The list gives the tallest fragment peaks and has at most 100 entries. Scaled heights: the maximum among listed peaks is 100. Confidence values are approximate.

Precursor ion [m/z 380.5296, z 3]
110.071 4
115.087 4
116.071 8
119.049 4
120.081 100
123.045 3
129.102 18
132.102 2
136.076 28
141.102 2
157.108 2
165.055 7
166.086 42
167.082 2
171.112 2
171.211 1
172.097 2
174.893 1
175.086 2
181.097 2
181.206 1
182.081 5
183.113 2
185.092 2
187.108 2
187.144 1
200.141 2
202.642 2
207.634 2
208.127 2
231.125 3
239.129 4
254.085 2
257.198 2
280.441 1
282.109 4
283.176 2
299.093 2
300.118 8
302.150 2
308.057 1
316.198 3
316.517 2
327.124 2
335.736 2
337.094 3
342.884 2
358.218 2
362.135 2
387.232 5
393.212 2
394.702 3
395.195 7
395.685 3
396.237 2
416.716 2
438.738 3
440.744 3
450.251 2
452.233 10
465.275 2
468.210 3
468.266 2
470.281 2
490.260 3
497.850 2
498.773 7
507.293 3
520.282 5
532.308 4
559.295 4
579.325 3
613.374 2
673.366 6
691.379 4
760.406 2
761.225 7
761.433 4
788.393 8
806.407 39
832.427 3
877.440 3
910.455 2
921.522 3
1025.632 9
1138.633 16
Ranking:
1. KKYSPSDPAF 99%
Modified residues: none
Monoisotopic mass: 1138.5659 Da
Precursor error: +1.0 ppm
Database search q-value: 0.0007
From protein: Rab11 family-interacting protein 1 (RAB11FIP1, Q6WKZ4)
Residues: 1211-1220
Organism: Homo sapiens
Peaks accounted for: 166.086 -> y1, 257.198 -> b2, 129.102 -> b2(2+), 507.293 -> b4, 691.379 -> b6, 806.407 -> b7, 452.233 -> b8(2+), 673.366 -> b6-H2O, 788.393 -> b7-H2O, 394.702 -> b7-H2O(2+), 395.195 -> b7-NH3(2+), 167.082 -> internal SP-H2O, 185.092 -> internal SP, 282.109 -> internal PSD-H2O, 300.118 -> internal PSD, 468.210 -> internal PSDPA, 120.081 -> Imm-F, 136.076 -> Imm-Y

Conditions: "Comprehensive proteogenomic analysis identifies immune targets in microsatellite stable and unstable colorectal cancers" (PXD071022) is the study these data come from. The sample was taken from Homo sapiens. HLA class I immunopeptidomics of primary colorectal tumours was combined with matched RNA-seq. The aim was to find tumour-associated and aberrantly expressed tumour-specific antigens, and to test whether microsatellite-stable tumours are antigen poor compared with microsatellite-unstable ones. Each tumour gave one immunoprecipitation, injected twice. Experimental condition: material: primary tumor tissue (colon); clinical group: colorectal adenocarcinoma; extract: HLA class I peptides (W6/32 immunoprecipitation). Protease digestion: not performed. Source instrument: Orbitrap Ascend.